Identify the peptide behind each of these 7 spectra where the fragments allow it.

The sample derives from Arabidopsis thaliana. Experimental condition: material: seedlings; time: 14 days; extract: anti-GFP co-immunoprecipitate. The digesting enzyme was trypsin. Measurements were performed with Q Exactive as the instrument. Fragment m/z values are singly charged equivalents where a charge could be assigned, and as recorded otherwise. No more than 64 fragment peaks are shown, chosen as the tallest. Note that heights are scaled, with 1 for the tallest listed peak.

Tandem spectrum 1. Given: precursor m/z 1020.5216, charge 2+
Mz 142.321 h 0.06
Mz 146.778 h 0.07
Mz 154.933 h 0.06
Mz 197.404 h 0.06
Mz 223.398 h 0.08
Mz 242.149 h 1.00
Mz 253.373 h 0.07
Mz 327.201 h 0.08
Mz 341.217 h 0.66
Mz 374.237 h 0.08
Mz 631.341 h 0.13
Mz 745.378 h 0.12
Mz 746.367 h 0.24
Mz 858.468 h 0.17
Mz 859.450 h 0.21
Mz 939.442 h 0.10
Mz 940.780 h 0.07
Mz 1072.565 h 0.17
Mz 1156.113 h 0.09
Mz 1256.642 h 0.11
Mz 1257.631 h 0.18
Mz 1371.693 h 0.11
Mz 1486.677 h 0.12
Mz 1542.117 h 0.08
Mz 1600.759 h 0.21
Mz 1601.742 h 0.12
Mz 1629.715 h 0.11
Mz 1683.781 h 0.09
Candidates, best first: {"IQVVNDNGQNVLDQQ(+0.98)VQK": 0.50, "IQVVNDNGQNVLDQ(+0.98)QVQK": 0.45}
The doubt is over which residue is modified.
Assigned peaks (top candidate): 374.237 [y3 +VQK]; 631.341 [y5 +QQ(+0.98)]; 746.367 [y6 +D]; 859.450 [y7 +L]; 1072.565 [y9 +NV]; 1257.631 [y11 +GQ]; 1371.693 [y12 +N]; 1600.759 [y14 +ND]; 242.149 [b2 +IQ]; 341.217 [b3 +V]; 327.201 [int QVV]

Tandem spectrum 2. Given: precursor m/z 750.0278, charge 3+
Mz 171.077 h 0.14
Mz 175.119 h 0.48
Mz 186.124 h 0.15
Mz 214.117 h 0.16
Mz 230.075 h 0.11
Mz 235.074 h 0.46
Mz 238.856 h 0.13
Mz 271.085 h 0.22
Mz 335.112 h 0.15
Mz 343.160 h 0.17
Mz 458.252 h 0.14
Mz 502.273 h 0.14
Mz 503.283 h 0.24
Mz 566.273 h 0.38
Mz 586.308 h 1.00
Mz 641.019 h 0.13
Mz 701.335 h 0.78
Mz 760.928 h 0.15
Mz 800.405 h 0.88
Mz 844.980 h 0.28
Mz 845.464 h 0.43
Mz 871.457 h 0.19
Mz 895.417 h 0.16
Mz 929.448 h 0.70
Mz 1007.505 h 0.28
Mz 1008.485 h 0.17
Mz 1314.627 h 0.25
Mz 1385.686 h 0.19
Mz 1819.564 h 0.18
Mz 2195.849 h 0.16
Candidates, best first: {"SM(+15.99)SANDIKAGTNIEVDGAPWR": 0.99}
Modified residues: oxidation on M2; Explained intensity: 64%; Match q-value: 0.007
Assigned peaks: 175.119 [y1 +R]; 458.252 [y3 +PW]; 586.308 [y5 +GA]; 701.335 [y6 +D]; 800.405 [y7 +V]; 929.448 [y8 +E]; 1314.627 [y12]; 1385.686 [y13 +A]; 871.457 [y16 2+ +DIK]; 1007.505 [y19 2+ +SAN]; 235.074 [b2 +SM(+15.99)]; 171.077 [b2-CH4SO]; 230.075 [int ND]; 343.160 [int NDI]

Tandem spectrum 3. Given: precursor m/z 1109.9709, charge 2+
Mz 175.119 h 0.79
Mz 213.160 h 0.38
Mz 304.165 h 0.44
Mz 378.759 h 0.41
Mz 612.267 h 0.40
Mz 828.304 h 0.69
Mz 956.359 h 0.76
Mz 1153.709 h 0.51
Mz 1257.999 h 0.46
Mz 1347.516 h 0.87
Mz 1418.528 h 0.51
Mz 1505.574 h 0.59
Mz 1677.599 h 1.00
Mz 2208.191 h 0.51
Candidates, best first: {"VISELGDSAFEDQC(+47.98)GRC(+57.02)ER": 0.85, "something unlisted": 0.15}
Modified residues: trioxidation on C14 and carbamidomethylation on C17; Explained intensity: 73%; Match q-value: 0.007
Assigned peaks: 175.119 [y1 +R]; 304.165 [y2 +E]; 828.304 [y6]; 956.359 [y7 +Q]; 1347.516 [y10 +FED]; 1418.528 [y11 +A]; 1505.574 [y12 +S]; 1677.599 [y14 +GD]; 213.160 [b2 +VI]

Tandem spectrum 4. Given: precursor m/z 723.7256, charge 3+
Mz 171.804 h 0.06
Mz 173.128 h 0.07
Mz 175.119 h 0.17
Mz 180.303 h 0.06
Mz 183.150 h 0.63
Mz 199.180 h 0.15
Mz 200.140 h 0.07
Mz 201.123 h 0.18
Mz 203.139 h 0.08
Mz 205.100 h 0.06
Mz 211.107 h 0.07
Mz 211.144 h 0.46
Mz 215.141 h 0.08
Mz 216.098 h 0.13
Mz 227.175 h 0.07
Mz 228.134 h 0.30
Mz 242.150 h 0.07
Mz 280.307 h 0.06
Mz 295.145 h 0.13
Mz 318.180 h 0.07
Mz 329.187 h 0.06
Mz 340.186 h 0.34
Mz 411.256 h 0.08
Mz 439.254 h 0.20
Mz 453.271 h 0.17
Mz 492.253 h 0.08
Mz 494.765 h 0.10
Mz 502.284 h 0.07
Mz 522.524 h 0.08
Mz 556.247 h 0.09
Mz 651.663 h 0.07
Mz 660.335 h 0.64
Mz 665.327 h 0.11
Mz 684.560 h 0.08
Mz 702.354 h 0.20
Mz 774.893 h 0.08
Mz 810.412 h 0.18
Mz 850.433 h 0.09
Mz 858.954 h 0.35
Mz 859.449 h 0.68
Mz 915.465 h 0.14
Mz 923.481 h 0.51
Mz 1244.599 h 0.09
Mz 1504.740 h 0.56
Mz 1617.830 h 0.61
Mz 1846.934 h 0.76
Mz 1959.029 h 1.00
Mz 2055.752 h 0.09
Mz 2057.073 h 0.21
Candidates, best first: {"LPLEVITNGFQISPEEARR": 0.90}
Modified residues: none; Explained intensity: 61%; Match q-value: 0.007
Assigned peaks: 175.119 [y1 +R]; 702.354 [y12 2+]; 1504.740 [y13 +T]; 1617.830 [y14 +I]; 858.954 [y15 2+ +V]; 923.481 [y16 2+ +E]; 1959.029 [y17 +L]; 211.144 [b2 +LP]; 453.271 [b4 +LE]; 850.433 [y15-NH3 2+]; 183.150 [a2]; 173.128 [int IS-CO]; 201.123 [int IS]; 215.141 [int IT]; 216.098 [int TN]; 242.150 [int QI]; 340.186 [int PLE]; 439.254 [int PLEV]; 859.449 [y15 2+ isotope]

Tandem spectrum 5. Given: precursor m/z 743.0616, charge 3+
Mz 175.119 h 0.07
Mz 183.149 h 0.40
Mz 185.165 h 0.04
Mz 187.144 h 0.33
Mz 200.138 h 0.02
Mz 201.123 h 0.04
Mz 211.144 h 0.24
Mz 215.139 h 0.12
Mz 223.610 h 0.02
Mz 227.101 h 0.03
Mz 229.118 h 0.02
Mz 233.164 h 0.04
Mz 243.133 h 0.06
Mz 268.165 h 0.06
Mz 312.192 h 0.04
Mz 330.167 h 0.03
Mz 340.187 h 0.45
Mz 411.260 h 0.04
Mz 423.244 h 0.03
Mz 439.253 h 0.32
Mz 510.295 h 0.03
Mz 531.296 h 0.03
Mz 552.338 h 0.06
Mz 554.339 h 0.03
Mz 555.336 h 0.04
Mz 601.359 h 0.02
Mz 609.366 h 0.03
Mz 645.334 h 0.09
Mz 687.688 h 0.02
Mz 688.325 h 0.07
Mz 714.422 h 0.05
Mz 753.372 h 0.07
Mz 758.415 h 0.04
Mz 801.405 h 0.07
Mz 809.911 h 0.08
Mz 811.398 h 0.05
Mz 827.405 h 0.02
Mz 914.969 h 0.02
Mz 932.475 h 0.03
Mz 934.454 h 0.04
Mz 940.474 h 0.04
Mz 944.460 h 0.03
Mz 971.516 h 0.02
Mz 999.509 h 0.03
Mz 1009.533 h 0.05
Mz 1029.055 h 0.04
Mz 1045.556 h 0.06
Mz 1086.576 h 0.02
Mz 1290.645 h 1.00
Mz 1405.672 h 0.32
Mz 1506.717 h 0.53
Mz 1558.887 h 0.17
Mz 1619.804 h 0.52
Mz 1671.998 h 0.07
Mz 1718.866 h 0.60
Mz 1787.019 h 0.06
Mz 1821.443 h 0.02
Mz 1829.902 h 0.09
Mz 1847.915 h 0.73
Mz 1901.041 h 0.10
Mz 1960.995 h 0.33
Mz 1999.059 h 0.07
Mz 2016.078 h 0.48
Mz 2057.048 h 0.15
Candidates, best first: {"GLPLEVITN(+0.98)GFQISPEEARR": 0.80, "something unlisted": 0.20}
Assigned peaks: 175.119 [y1 +R]; 531.296 [y4 +EAR]; 645.334 [y11 2+]; 753.372 [y13 2+ +TN(+0.98)]; 809.911 [y14 2+ +I]; 2057.048 [y18]; 1029.055 [y18 2+]; 268.165 [b3 +GLP]; 510.295 [b5 +LE]; 609.366 [b6 +V]; 827.405 [y7-NH3]; 940.474 [y8-NH3]; 801.405 [y14-NH3 2+]; 1829.902 [y16-NH3]; 914.969 [y16-H2O 2+]; 971.516 [y17-H2O 2+]

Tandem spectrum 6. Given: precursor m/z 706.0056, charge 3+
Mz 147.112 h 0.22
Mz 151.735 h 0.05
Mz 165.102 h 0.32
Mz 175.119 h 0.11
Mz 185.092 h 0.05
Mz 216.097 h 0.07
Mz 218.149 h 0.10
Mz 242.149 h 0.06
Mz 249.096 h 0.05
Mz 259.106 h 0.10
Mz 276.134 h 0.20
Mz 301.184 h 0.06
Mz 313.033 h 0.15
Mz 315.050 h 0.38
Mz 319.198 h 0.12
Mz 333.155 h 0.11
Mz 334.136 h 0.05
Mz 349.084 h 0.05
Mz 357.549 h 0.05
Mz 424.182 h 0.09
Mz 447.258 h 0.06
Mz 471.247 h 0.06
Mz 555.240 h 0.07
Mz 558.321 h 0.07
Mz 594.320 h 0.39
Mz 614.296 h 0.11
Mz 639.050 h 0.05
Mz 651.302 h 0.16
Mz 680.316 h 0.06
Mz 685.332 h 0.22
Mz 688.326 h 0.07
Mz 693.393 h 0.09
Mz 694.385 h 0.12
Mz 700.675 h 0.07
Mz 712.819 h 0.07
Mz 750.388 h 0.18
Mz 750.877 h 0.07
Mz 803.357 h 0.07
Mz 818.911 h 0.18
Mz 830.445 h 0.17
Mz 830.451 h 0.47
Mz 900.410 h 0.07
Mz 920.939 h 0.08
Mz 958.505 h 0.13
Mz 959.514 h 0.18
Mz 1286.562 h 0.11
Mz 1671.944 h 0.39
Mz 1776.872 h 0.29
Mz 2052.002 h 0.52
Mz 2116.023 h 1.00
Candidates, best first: {"FQGM(+15.99)HGQQ(+0.98)QVQHVFQTAK": 0.40, "FQGM(+15.99)HGQQQ(+0.98)VQHVFQTAK": 0.30, "FQGM(+15.99)HGQ(+0.98)QQVQHVFQTAK": 0.30}
The doubt is over which residue is modified.
Assigned peaks (top candidate): 147.112 [y1 +K]; 218.149 [y2 +A]; 319.198 [y3 +T]; 447.258 [y4 +Q]; 594.320 [y5 +F]; 693.393 [y6 +V]; 830.451 [y7 +H]; 958.505 [y8 +Q]; 750.388 [y13 2+]; 818.911 [y14 2+ +H]; 920.939 [y16 2+ +GM(+15.99)]; 614.296 [y16 3+]; 276.134 [b2 +FQ]; 333.155 [b3 +G]; 1286.562 [b11]; 301.184 [y3-H2O]; 471.247 [y8-NH3 2+]; 1776.872 [y16-CH4SO]; 259.106 [b2-NH3]

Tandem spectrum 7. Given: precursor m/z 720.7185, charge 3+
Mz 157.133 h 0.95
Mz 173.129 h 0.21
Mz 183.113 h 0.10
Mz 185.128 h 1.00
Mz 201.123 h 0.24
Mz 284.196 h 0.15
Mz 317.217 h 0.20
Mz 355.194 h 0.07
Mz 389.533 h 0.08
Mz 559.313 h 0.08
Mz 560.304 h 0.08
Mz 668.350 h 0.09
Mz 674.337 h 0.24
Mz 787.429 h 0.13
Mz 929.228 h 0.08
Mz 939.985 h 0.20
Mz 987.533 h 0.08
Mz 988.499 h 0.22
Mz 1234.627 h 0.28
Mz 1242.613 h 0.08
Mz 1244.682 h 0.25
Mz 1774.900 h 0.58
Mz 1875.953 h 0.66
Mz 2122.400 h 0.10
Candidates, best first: {"ALVTSSDEISLEKLNGAN(+0.98)GLK": 0.70, "ALVTSSDEISLEKLN(+0.98)GANGLK": 0.15}
The doubt is over which residue is modified.
Assigned peaks (top candidate): 317.217 [y3 +GLK]; 560.304 [y6 +GAN(+0.98)]; 787.429 [y8 +LN]; 1244.682 [y12]; 988.499 [y19 2+]; 185.128 [b2 +AL]; 284.196 [b3 +V]; 559.313 [b6 +TSS]; 674.337 [b7 +D]; 157.133 [a2]; 173.129 [int VT-CO]; 183.113 [int VT-H2O]; 201.123 [int VT]